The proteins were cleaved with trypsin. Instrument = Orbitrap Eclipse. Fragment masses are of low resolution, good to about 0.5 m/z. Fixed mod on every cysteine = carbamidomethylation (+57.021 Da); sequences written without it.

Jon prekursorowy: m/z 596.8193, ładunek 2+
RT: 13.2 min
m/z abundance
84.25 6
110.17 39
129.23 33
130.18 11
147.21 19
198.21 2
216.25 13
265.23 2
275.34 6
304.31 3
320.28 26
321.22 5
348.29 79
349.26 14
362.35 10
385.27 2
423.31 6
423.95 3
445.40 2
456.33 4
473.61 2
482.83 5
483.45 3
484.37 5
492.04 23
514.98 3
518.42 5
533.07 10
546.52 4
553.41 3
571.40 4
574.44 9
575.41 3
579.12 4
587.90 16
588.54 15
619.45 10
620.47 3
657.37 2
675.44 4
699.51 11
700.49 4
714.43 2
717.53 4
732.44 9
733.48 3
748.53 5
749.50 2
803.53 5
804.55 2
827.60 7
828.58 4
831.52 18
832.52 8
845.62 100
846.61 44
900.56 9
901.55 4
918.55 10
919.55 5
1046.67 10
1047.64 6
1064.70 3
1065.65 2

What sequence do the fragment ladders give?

In neutral form, the 2+ precursor at m/z 596.8193 has a mass of 1191.624 Da.

Reading the y ions from the C-terminus, with water plus a proton (19.018) as the start:
y1 147.21: +128.19 = K/Q
y2 275.34: +128.13 = K/Q
y3 362.35: +87.01 = S
y ion 518.42: +156.07 = a gap that may be R, or G + V (this step gives no order)
y ion 619.45: +101.03 = T
y ion 748.53: +129.08 = E
y ion 845.62: +97.09 = P
Whole peptide (MH+) minus the last y ion: 347.01 = a gap, not read here

Here is the b series, read from the N-terminus and starting from a proton (1.007):
b ion 348.29: +347.28 = a gap, not read here
b ion 445.40: +97.11 = P
b ion 574.44: +129.04 = E
b ion 675.44: +101.00 = T
b ion 732.44: +57.00 = G
b ion 831.52: +99.08 = V
b ion 918.55: +87.03 = S
b ion 1046.67: +128.12 = K/Q
End of the b ladder to MH+ - H2O: 127.95 = K/Q

Sequence with mass gaps: [347.28]PETGVS(K/Q)(K/Q).

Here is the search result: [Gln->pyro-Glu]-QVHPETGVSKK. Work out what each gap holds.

347.28 = [Gln->pyro-Glu]-QVH (calculated 347.159)
Whole peptide: calculated 1191.625 Da, measured 1191.624.

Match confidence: near certain
Marked peaks:
y1: 147.21
y2: 275.34
y3: 362.35
y5: 518.42
y6: 619.45
y7: 748.53
y8: 845.62
y8^2+: 423.31
y9^2+: 492.04
b3: 348.29
b4: 445.40
b5: 574.44
b6: 675.44
b7: 732.44
b8: 831.52
b9: 918.55
b10: 1046.67
y1-H2O: 129.23
y8-H2O: 827.60
y10-NH3: 1064.70
b6-H2O: 657.37
b7-H2O: 714.43
b9-H2O: 900.56
a1: 84.25
a3: 320.28
a8: 803.53
precursor-H2O^2+: 587.90
imm(H): 110.17
b5 M+1: 575.41
y6 M+1: 620.47
b7 M+1: 733.48
y7 M+1: 749.50
b8 M+1: 832.52
y8 M+1: 846.61
b9 M+1: 919.55
b10 M+1: 1047.64
y10-NH3 M+1: 1065.65